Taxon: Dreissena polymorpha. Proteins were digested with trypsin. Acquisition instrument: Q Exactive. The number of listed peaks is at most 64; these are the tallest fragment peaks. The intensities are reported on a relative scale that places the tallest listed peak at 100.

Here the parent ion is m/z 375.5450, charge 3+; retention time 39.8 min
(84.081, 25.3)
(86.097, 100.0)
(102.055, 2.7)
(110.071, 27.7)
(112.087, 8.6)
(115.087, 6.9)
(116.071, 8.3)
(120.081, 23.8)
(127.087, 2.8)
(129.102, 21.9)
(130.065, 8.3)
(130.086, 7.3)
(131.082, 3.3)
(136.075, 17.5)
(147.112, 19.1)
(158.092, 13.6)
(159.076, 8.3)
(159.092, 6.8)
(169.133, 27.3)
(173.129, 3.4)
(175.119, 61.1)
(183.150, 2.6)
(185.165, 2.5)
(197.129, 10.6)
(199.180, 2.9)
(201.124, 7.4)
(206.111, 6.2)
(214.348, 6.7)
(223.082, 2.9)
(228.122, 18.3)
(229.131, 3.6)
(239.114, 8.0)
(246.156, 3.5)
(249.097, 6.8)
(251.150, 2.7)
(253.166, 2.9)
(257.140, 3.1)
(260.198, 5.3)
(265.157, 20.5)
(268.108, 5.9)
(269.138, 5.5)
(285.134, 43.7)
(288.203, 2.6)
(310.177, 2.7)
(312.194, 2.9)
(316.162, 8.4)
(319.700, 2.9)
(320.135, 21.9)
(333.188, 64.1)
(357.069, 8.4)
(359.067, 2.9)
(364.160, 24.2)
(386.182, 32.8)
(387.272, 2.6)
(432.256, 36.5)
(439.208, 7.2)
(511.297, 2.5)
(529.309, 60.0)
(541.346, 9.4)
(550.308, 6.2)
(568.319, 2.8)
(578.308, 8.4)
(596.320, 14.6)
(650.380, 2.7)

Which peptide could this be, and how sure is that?
FHTPLPVSAR (firm)

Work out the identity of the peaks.
86.097: Imm-L/I
110.071: Imm-H
112.087: Imm-R-NH3
120.081: Imm-F
131.082: internal-SA-CO
158.092: y1-NH3
159.076: internal-SA
169.133: internal-PV-CO
175.119: y1
197.129: internal-PV
229.131: y2-NH3
239.114: internal-HT
246.156: y2
257.140: a2
265.157: y5^2
285.134: b2
312.194: internal-TPL
316.162: y3-NH3
333.188: y3
386.182: b3
432.256: y4
511.297: y5-H2O
529.309: y5
578.308: b5-H2O
596.320: b5

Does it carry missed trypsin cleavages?
None present.

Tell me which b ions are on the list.
b2, b3 and b5.

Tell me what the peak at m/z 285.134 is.
m/z 285.134 is labelled b2, which refers to the first 2 residues (FH), charge 1+.

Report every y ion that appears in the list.
y1, y2, y3, y4 and y5.